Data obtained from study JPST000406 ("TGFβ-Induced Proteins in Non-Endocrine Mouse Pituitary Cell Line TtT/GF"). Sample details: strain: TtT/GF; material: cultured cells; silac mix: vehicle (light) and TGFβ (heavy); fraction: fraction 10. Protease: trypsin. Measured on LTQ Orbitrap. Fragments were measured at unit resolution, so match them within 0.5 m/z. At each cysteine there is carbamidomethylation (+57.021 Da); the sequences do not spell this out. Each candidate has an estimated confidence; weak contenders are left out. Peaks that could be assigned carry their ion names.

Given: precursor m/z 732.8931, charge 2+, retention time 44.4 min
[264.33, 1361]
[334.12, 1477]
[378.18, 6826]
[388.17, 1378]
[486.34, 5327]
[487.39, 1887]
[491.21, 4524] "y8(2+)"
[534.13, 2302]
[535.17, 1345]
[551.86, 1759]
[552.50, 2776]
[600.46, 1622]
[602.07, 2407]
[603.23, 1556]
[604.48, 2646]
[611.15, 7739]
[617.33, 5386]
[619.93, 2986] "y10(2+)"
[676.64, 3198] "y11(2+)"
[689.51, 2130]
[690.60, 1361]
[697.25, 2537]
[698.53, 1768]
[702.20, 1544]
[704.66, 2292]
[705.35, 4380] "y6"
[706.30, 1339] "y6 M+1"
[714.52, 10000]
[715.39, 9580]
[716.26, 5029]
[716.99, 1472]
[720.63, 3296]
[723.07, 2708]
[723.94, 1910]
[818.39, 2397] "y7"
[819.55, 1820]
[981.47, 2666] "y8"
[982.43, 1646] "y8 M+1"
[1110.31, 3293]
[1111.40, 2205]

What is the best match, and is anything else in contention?
* ILQEYITQEGHK[Label:13C(6)] [very strong, 99%]

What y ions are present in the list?
y6, y7, y8, y10 and y11.